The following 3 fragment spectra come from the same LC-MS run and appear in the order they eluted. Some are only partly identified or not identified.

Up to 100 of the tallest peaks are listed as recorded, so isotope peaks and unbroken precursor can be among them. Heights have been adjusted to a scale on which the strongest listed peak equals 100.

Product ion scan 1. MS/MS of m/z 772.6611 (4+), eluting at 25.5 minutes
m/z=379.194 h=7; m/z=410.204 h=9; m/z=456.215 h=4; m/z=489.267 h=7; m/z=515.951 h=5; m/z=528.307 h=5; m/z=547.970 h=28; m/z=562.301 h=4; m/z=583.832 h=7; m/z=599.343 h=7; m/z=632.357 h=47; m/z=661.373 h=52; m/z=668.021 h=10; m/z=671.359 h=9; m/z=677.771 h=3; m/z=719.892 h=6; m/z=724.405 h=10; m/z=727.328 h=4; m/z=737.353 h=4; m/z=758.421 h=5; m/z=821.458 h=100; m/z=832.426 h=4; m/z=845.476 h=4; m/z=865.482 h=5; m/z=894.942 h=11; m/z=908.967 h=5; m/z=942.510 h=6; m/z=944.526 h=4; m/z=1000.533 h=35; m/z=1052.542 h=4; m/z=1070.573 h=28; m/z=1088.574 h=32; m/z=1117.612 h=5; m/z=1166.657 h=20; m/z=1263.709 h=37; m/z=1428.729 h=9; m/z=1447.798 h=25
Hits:
* EPQKPVPPSQPSSSPPPSPPPQK[Carbamidomethyl]AVAVDGK (prob. 35%)
Annotation: internal PPSQ at 410.204 | y5 at 489.267 | y16+++ at 547.970 | b5-H2O at 562.301 | y11++ at 583.832 | y12++ at 632.357 | b6-H2O at 661.373 | b13-H2O++ at 671.359 | y14++ at 724.405 | b7-H2O at 758.421 | y16++ at 821.458 | b9-H2O at 942.510 | y20++ at 1000.533 | b10-H2O at 1070.573 | b10 at 1088.574 | y11 at 1166.657 | y12 at 1263.709 | b14-H2O at 1428.729 | y14 at 1447.798

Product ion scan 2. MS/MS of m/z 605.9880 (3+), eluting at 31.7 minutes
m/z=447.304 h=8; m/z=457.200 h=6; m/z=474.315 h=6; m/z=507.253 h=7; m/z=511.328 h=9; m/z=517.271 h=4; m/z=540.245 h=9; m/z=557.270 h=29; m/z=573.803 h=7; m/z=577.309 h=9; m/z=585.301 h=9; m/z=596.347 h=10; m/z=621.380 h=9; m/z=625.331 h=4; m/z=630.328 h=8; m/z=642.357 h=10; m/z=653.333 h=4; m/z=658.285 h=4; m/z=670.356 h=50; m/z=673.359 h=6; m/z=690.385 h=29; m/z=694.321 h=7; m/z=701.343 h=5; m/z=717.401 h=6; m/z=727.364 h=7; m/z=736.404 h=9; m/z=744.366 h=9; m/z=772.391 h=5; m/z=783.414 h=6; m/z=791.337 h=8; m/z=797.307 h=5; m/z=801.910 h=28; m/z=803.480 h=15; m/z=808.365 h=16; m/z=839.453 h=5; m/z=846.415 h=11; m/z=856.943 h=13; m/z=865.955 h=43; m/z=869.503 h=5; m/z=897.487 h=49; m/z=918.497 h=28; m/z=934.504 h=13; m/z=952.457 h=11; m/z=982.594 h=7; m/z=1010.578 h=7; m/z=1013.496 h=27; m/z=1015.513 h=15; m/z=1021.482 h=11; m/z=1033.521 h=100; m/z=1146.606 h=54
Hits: no peptide assigned

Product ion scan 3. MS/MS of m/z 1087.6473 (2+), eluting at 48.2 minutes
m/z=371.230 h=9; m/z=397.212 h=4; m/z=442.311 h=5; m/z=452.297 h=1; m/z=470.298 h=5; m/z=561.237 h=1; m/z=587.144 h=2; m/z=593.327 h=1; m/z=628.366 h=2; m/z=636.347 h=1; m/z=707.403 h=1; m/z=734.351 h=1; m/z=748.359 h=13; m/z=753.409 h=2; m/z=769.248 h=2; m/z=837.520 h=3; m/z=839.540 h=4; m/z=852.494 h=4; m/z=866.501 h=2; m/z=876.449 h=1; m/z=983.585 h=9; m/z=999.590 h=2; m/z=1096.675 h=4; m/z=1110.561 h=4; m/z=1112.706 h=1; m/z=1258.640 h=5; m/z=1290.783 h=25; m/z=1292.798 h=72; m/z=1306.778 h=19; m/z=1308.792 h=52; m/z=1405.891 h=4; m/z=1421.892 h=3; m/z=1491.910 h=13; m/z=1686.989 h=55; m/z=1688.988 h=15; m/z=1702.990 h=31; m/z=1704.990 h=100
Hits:
* IVTGVPDAIP[Oxidation]VIGSPLVELLR (prob. 40%)
Annotation: b4 at 371.230 | internal PDAI at 397.212 | b5 at 470.298 | b8 at 753.409 | y7 at 839.540 | b9 at 866.501 | y9 at 983.585 | y10 at 1096.675 | y12-H2O at 1290.783 | y12 at 1308.792 | y13 at 1421.892 | y16-H2O at 1686.989 | y16 at 1704.990

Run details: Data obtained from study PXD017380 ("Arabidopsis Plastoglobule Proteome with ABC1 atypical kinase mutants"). The sample was obtained from Arabidopsis thaliana. Experimental condition: strain: Col-0; time: 2.5 weeks growth; medium: soil, 16 hour photoperiod. The proteins had been digested by trypsin. Data acquired on Q Exactive.